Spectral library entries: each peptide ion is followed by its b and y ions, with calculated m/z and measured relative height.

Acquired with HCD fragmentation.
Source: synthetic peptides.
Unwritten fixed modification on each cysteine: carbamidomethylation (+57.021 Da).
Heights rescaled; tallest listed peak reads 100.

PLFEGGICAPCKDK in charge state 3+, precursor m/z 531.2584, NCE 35
147.113 26 y(1)
211.144 47 b(2)
262.140 12 y(2)
324.163 23 y(5)++
358.213 10 b(3)
359.681 6 y(6)++
390.235 14 y(3)
439.697 13 y(7)++
487.255 12 b(4)
496.239 5 y(8)++
524.749 4 y(9)++
544.277 5 b(5)
550.265 19 y(4)
553.260 32 y(10)++
601.298 31 b(6)
617.781 23 y(11)++
647.318 100 y(5)
691.316 32 y(12)++
714.382 15 b(7)
718.355 34 y(6)
747.858 10 y(13)++
878.386 35 y(7)
991.470 3 y(8)
1048.491 4 y(9)
1105.513 18 y(10)
1234.555 7 y(11)

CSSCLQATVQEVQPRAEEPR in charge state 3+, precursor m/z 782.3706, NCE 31
175.119 9 y(1)
248.070 26 b(2)
272.172 66 y(2)
335.102 15 b(3)
401.214 6 y(3)
427.728 6 y(7)++
491.757 6 y(8)++
495.133 10 b(4)
541.291 7 y(9)++
605.812 5 y(10)++
608.217 6 b(5)
669.842 16 y(11)++
719.376 25 y(12)++
736.275 4 b(6)
769.900 52 y(13)++
805.418 100 y(14)++
869.448 86 y(15)++
925.990 46 y(16)++
1006.005 30 y(17)++
1049.521 47 y(18)++
1338.676 8 y(11)

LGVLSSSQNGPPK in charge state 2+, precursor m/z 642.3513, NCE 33
147.113 3 y(1)
171.113 17 b(2)
244.166 7 y(2)
270.181 64 b(3)
341.218 29 y(3)
383.265 3 b(4)
398.240 19 y(4)
407.706 1 y(8)++
451.222 1 y(9)++
507.764 3 y(10)++
512.283 10 y(5)
585.809 1 y(12)++
640.341 6 y(6)
727.373 19 y(7)
814.405 40 y(8)
901.437 100 y(9)
1014.521 46 y(10)
1113.590 3 y(11)
1170.611 7 y(12)

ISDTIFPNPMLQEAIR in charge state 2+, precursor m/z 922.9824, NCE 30
175.119 6 y(1)
201.123 5 b(2)
288.203 1 y(2)
316.150 3 b(3)
359.240 4 y(3)
417.198 25 b(4)
479.263 4 y(8)++
488.283 2 y(4)
530.282 5 b(5)
584.811 4 y(10)++
616.341 4 y(5)
658.345 8 y(11)++
677.350 3 b(6)
729.425 5 y(6)
860.466 1 y(7)
957.519 24 y(8)
1071.562 7 y(9)
1168.614 100 y(10)
1315.683 40 y(11)
1428.767 4 y(12)

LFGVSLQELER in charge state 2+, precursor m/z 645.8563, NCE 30
175.119 7 y(1)
261.160 33 b(2)
304.162 8 y(2)
318.181 38 b(3)
337.677 1 y(5)++
394.219 1 y(6)++
417.246 9 y(3)
417.250 9 b(4)
437.735 2 y(7)++
487.269 2 y(8)++
504.282 2 b(5)
515.780 1 y(9)++
546.288 10 y(4)
589.314 5 y(10)++
674.347 24 y(5)
787.431 20 y(6)
874.463 98 y(7)
874.467 98 b(8)
973.531 11 y(8)
1030.553 100 y(9)
1177.621 11 y(10)

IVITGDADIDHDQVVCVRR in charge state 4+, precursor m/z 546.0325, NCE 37
175.119 26 y(1)
213.160 48 b(2)
326.244 2 b(3)
390.205 2 y(9)+++
458.761 20 y(7)++
466.242 5 y(11)+++
504.584 3 y(12)+++
516.274 8 y(8)++
528.263 9 y(13)+++
566.606 5 y(14)+++
575.791 3 b(11)++
584.804 100 y(9)++
585.613 9 y(15)+++
590.319 3 y(4)
619.295 7 y(16)+++
642.317 26 y(10)++
689.388 3 y(5)
698.859 47 y(11)++
756.373 27 y(12)++
791.891 37 y(13)++
849.405 15 y(14)++
877.916 45 y(15)++
916.515 10 y(7)
928.439 38 y(16)++
1031.542 2 y(8)

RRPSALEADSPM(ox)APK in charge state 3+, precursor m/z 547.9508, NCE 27
147.113 6 y(1)
244.166 63 y(2)
284.669 3 b(5)++
315.203 11 y(3)
341.211 7 b(6)++
405.733 15 b(7)++
441.251 7 b(8)++
462.238 5 y(4)
498.765 100 b(9)++
542.281 55 b(10)++
559.291 6 y(5)
646.323 33 y(6)
664.325 28 b(12)++
665.321 5 y(13)++
699.843 79 b(13)++
761.350 7 y(7)
832.387 11 y(8)

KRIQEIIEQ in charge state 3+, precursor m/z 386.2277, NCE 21
147.076 100 y(1)
276.119 12 y(2)
384.740 8 b(6)++
389.203 4 y(3)
441.282 12 b(7)++
505.803 9 b(8)++
768.473 5 b(6)

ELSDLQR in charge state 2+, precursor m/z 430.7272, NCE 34
175.119 32 y(1)
243.134 4 b(2)
266.148 1 y(4)++
303.178 34 y(2)
309.664 1 y(5)++
366.206 1 y(6)++
416.262 81 y(3)
445.193 1 b(4)
531.289 37 y(4)
618.321 100 y(5)
731.405 4 y(6)

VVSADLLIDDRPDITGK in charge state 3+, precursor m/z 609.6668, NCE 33
147.113 20 y(1)
199.144 38 b(2)
204.134 17 y(2)
286.176 6 b(3)
305.182 14 y(3)
418.266 9 y(4)
451.241 6 y(8)++
508.754 3 y(9)++
565.296 15 y(10)++
621.838 15 y(11)++
630.346 6 y(6)
678.380 22 y(12)++
735.894 20 y(13)++
771.412 16 y(14)++
786.447 10 y(7)
814.928 100 y(15)++
864.462 13 y(16)++
901.474 14 y(8)
1016.501 28 y(9)
1129.585 33 y(10)
1242.669 14 y(11)
1470.780 3 y(13)

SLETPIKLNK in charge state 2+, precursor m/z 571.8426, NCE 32
147.113 12 y(1)
201.123 100 b(2)
261.156 14 y(2)
330.166 35 b(3)
356.739 25 y(6)++
374.240 15 y(3)
407.263 15 y(7)++
431.214 11 b(4)
471.785 10 y(8)++
498.790 1 b(9)++
502.335 20 y(4)
528.327 6 y(9)++
615.419 6 y(5)
641.350 1 b(6)
712.472 95 y(6)
813.519 41 y(7)
882.529 4 b(8)
942.562 41 y(8)
996.572 4 b(9)
1055.646 1 y(9)

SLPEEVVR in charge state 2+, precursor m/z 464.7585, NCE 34
175.119 15 y(1)
201.123 11 b(2)
274.187 4 y(2)
364.701 83 y(6)++
373.256 15 y(3)
427.219 2 b(4)
502.298 60 y(4)
631.341 74 y(5)
728.394 100 y(6)

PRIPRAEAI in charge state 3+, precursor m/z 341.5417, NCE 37
132.102 35 y(1)
184.126 3 b(3)++
203.139 2 y(2)
232.653 2 b(4)++
254.161 49 b(2)
310.703 86 b(5)++
346.222 19 b(6)++
367.245 17 b(3)
410.743 100 b(7)++
691.436 3 b(6)
820.479 6 b(7)